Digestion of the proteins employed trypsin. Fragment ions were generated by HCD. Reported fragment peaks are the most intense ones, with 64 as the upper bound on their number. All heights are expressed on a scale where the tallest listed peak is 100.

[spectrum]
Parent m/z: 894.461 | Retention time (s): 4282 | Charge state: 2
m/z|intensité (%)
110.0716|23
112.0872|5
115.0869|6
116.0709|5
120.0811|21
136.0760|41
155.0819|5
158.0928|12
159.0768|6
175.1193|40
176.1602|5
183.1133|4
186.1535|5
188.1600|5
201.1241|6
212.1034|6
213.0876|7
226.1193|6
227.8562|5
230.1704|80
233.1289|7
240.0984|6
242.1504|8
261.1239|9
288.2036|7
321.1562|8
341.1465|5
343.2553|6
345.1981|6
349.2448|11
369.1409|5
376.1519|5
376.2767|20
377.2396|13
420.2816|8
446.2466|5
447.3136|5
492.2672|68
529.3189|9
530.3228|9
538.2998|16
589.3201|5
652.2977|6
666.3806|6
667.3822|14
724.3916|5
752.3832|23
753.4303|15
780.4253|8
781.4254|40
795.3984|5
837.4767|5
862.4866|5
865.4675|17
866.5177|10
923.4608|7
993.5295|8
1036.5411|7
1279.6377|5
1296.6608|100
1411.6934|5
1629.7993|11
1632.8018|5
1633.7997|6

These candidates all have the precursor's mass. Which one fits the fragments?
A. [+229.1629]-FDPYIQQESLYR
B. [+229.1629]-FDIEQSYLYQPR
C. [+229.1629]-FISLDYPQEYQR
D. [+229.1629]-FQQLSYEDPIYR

Select A ([+229.1629]-FDPYIQQESLYR).

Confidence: 99%
Annotation: immonium R-NH3 (112.0872) | immonium F (120.0811) | immonium Y (136.0760) | y1-NH3 (158.0928) | y1 (175.1193) | internal-SL-H2O (183.1133) | internal-SL (201.1241) | internal-DP (213.0876) | tag ion (230.1704) | internal-PY-CO (233.1289) | internal-IQ (242.1504) | internal-PY (261.1239) | y2-NH3 (321.1562) | a1 (349.2448) | internal-DPY (376.1519) | b1 (377.2396) | b2 (492.2672) | y4 (538.2998) | b3 (589.3201) | a4 (724.3916) | b4 (752.3832) | y6 (795.3984) | a5 (837.4767) | b5 (865.4675) | y7 (923.4608) | b6 (993.5295) | y8 (1036.5411) | y10-NH3 (1279.6377) | y10 (1296.6608) | y11 (1411.6934)